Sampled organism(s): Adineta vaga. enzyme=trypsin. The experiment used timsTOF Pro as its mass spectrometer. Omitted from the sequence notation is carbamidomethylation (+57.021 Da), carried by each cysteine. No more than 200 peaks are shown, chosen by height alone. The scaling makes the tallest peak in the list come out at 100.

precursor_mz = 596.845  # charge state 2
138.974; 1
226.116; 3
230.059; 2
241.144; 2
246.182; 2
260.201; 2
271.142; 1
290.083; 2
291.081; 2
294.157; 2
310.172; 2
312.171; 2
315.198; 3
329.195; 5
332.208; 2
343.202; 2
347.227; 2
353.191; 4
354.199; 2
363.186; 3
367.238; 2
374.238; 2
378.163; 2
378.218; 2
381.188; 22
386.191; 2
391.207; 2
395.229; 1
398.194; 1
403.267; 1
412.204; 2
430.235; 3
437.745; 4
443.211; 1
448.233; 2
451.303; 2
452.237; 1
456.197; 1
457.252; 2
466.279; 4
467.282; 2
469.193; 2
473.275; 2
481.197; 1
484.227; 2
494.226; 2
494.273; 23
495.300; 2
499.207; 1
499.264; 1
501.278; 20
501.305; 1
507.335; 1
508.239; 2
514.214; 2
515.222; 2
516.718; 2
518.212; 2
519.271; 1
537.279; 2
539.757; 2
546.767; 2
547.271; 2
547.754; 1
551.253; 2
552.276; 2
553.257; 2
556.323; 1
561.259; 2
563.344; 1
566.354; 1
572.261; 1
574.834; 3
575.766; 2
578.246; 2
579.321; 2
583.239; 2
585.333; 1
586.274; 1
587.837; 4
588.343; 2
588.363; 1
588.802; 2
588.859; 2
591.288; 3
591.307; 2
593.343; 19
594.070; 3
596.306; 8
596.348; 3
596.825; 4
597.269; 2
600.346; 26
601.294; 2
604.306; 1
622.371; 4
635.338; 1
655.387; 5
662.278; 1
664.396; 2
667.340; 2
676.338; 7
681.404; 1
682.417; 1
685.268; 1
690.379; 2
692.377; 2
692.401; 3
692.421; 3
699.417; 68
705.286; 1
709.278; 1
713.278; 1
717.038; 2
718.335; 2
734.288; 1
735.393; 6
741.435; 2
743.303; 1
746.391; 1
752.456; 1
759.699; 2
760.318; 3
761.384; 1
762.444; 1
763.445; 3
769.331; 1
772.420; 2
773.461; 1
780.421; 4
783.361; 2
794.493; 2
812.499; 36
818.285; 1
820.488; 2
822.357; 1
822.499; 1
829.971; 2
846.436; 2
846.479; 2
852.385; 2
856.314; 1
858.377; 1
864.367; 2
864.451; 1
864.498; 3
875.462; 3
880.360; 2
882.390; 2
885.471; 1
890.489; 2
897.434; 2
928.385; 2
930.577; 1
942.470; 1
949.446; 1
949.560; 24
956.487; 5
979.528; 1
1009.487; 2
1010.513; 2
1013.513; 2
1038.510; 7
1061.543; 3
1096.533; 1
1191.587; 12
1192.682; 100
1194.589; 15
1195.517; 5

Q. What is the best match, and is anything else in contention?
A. SGVHIVVATPGR (99%)

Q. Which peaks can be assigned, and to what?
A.
y3 +PGR: 329.195
y4 +T: 430.235
y5 +A: 501.278
y6 +V: 600.346
y7 +V: 699.417
y8 +I: 812.499
y9 +H: 949.560
b4: 381.188
b5 +I: 494.273
b6 +V: 593.343
b7 +V: 692.401
b8 +A: 763.445
b9 +T: 864.498
y3-17: 312.171
y7-18: 681.404
y8-18: 794.493
y9-18^2+: 466.279
b3-18: 226.116
b9-18: 846.479
a4: 353.191
precursor-18^2+: 587.837
precursor: 1192.682
int. GVH: 294.157
precursor-18^2+ isotope: 588.343

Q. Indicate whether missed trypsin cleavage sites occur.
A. None were missed.

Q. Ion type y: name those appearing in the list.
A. y3, y4, y5, y6, y7, y8 and y9.

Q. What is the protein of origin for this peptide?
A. RNA helicase (EDS130_LOCUS16869, A0A814JTB2, Adineta ricciae), residues 329 to 340 (not unique: other genes encoding it, 3).